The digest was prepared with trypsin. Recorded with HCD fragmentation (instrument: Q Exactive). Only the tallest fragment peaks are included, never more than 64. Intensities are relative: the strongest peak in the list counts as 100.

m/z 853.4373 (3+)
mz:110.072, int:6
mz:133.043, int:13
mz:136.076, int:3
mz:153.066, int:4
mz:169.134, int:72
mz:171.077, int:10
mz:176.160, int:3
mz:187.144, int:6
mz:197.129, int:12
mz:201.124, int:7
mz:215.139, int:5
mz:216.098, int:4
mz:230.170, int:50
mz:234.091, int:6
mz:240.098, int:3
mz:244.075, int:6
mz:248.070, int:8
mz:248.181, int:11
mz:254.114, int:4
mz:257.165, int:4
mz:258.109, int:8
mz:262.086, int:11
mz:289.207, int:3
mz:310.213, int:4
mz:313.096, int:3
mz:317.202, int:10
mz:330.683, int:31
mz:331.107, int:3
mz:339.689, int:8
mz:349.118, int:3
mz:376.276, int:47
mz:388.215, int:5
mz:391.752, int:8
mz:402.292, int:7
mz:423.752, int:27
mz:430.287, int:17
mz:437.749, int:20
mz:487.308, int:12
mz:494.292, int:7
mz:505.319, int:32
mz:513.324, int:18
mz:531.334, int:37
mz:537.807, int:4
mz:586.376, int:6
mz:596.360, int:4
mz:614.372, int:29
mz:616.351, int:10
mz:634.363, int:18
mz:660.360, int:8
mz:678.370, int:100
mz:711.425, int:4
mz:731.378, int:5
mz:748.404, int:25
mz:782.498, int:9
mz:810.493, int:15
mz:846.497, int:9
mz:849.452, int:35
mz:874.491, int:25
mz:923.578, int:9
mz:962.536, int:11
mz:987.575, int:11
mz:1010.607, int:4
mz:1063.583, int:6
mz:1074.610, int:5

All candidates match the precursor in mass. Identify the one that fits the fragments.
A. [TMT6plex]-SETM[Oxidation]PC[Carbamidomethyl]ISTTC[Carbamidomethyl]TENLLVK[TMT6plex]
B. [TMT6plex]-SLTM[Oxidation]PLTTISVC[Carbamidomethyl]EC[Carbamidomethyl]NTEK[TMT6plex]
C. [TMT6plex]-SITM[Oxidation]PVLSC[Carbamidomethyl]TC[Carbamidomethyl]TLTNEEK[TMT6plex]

Option: C; peptide: [TMT6plex]-SITM[Oxidation]PVLSC[Carbamidomethyl]TC[Carbamidomethyl]TLTNEEK[TMT6plex]. Matched ions (b and y): 2 for A, 6 for B and 14 for C.

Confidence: almost certain
Assignments: 133.043 [immonium C(cam)], 169.134 [int. PV-CO], 187.144 [int. IT-CO], 197.129 [int. PV], 201.124 [int. LS], 215.139 [int. IT], 216.098 [int. TN], 230.170 [tag ion], 234.091 [int. C[Carbamidomethyl]T-CO], 244.075 [int. C[Carbamidomethyl]T-H2O], 248.070 [int. SC[Carbamidomethyl]], 262.086 [int. C[Carbamidomethyl]T], 289.207 [a1], 310.213 [int. PVL], 317.202 [b1], 331.107 [int. SC[Carbamidomethyl]T-H2O], 349.118 [int. SC[Carbamidomethyl]T], 376.276 [y1], 402.292 [a2], 430.287 [b2], 487.308 [y2-H2O], 505.319 [y2], 513.324 [b3-H2O], 531.334 [b3], 614.372 [b4-CH4SO], 616.351 [y3-H2O], 634.363 [y3], 660.360 [b4-H2O], 678.370 [b4], 711.425 [b5-CH4SO], 731.378 [y4-NH3], 748.404 [y4], 810.493 [b6-CH4SO], 846.497 [a6], 849.452 [y5], 874.491 [b6], 923.578 [b7-CH4SO], 962.536 [y6], 987.575 [b7], 1010.607 [b8-CH4SO], 1063.583 [y7], 1074.610 [b8]